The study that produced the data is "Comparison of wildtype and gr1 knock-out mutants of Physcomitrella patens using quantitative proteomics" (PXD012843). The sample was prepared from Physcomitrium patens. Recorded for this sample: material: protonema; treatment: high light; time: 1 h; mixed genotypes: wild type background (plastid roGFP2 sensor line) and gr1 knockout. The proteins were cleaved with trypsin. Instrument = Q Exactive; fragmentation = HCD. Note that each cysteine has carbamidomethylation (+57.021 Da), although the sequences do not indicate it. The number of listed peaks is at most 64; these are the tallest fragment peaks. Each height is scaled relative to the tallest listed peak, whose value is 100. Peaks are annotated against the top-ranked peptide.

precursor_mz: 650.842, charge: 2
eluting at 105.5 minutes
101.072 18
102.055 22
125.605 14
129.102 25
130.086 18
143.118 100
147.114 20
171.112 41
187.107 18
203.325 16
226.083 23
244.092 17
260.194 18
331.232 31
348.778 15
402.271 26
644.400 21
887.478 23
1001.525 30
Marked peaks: y1 +K (147.114), y2 +L (260.194), y3 +A (331.232), y4 +A (402.271), y6 +EI (644.400), y8 +NE (887.478), y9 +N (1001.525), b2 +GL (171.112), y1-H2O (129.102), y1-NH3 (130.086), a2 (143.118), int EN-H2O (226.083), int EN (244.092), immonium E (102.055)
Suggested sequence: GLENNEEIAALK
Posterior probability: 0.99
PTMs: none
Molecular formula: C55H93N15O21
Theoretical neutral mass: 1299.6670 Da
Backbone bonds with an ion: 8 of 11
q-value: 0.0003
Source protein: Serine hydroxymethyltransferase (LOC112292574, A9TQS1)
Location: 442-453
Residues whose order the peaks leave open: G1-L2, N5-E6, E7-I8